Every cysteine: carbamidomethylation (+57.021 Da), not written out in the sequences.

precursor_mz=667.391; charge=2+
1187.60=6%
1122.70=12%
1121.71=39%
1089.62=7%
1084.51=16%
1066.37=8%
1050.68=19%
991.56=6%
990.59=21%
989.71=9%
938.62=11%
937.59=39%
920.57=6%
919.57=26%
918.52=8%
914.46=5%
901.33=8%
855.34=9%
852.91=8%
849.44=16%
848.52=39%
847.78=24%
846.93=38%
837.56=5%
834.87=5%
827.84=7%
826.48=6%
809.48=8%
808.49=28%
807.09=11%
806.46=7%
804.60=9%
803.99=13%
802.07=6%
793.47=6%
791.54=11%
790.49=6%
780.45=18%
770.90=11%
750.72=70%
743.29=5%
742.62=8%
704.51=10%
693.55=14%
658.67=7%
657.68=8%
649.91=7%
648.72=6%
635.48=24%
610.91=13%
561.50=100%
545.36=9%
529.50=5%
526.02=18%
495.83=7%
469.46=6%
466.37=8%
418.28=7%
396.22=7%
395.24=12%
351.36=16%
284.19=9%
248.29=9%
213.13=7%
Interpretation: LVALEDTIKGFK
Match confidence: 0.99
PTMs: none | Molecular formula: C62H104N14O18 | Bond coverage: 8 of 11 | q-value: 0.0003 | From protein: ATP synthase subunit beta (atpD, B5ZSN7) | Species: Rhizobium leguminosarum | Order not fixed by the main ion series: I8-K9, G10-K12
Peak labels:
y3 351.36
y6 693.55
y7 808.49
y8 937.59
y8(2+) 469.46
y9 1050.68
y9(2+) 526.02
y10 1121.71
y10(2+) 561.50
y11(2+) 610.91
b2 213.13
b3 284.19
b7 742.62
y7-H2O 790.49
y7-NH3 791.54
y8-H2O 919.57
b8-H2O 837.56
y7 isotope 809.48
y8 isotope 938.62
y10 isotope 1122.70

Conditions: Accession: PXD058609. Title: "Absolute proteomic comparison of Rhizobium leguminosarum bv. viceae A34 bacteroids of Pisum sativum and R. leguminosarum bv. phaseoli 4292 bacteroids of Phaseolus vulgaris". Bacteroids purified from nodules, proteins acetone-precipitated, reduced, alkylated, digested with trypsin/Lys-C, spiked with Hi3 Phos B standard; nanoACQUITY UPLC 100 min gradient, LTQ-Orbitrap. Recorded for this sample: material: root nodule bacteroids. The protease here was trypsin. Fragment spectra were generated by CID and measured on LTQ Orbitrap. Low-resolution MS/MS; allow 0.5 m/z on fragment masses.